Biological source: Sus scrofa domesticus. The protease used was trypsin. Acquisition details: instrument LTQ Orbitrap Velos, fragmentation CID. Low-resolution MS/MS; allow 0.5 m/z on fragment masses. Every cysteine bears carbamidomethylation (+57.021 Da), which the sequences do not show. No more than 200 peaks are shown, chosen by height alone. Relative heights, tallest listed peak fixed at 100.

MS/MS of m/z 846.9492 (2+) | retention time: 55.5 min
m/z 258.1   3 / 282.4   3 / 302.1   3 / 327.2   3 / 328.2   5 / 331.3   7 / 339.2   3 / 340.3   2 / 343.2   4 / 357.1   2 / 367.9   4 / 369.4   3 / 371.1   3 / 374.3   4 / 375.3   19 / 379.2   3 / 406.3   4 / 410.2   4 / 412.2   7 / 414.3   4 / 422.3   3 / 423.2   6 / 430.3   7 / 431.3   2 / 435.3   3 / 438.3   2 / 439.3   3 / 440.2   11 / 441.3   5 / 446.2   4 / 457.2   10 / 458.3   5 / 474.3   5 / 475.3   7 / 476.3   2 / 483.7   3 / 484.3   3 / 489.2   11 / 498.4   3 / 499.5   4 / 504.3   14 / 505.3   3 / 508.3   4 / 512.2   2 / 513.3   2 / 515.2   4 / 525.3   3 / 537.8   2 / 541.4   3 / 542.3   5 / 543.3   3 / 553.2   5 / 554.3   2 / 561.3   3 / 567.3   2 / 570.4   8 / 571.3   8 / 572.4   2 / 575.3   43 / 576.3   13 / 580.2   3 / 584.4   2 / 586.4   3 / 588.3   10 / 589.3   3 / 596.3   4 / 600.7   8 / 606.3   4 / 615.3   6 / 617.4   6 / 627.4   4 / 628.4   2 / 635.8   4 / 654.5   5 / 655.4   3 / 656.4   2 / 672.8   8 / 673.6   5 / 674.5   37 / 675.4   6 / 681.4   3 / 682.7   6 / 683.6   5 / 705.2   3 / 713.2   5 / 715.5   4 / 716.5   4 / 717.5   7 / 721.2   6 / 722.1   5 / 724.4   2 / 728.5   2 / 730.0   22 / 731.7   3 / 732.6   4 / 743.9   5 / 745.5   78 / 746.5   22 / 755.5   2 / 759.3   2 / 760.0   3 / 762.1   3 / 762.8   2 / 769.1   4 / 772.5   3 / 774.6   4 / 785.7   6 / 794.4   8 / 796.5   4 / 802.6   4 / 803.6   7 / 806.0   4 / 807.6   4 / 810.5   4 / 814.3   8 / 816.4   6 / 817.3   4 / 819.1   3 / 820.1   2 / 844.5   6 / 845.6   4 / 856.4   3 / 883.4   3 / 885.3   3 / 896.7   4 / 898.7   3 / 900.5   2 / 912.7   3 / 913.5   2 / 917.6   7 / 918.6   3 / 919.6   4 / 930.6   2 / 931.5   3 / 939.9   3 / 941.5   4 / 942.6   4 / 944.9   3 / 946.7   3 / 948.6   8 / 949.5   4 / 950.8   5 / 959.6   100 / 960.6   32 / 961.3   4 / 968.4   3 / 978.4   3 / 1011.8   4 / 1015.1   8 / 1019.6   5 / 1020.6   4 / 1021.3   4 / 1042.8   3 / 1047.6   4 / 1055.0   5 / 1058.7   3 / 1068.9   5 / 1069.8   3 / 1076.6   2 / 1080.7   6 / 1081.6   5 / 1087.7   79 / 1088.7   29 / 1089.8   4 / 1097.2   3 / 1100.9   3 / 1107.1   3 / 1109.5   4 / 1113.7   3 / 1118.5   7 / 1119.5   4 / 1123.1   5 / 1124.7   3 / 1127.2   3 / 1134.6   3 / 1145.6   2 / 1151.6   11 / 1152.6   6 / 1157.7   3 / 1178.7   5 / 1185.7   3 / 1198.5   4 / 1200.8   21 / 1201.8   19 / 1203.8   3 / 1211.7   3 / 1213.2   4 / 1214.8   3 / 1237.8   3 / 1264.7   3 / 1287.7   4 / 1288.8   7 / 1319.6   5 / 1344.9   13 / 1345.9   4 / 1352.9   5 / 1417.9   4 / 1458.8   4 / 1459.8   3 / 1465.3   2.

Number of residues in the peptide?
A total of 16 residues.

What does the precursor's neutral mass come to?
1691.884 Da, where the mass equals 2 times (m/z − 1.00728).

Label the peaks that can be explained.
y3+ +LSR (375.3); y4+ +E (504.3); y5+ +A (575.3); y6+ +V (674.5); y7+ +A (745.5); y9+ +DV (959.6); y10+ +K (1087.7); y11+ +L (1200.8); y13+ +GS (1344.9); y14++ +N (730.0); b4+ (406.3); b6+ +SL (606.3); b9+ +KDV (948.6); b10+ +A (1019.6); y15-H2O++ (794.4); b3-H2O+ (331.3); b5-H2O+ (475.3); b6-H2O+ (588.3); b7-NH3+ (717.5); b9-H2O+ (930.6); b9-NH3+ (931.5); y4+ isotope (505.3); y5+ isotope (576.3); y6+ isotope (675.4); y7+ isotope (746.5); b9+ isotope (949.5); y9+ isotope (960.6); b10+ isotope (1020.6); y10+ isotope (1088.7); y11+ isotope (1201.8); y13+ isotope (1345.9)

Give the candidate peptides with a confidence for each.
1) SFNGSLKDVAVAELSR [99%]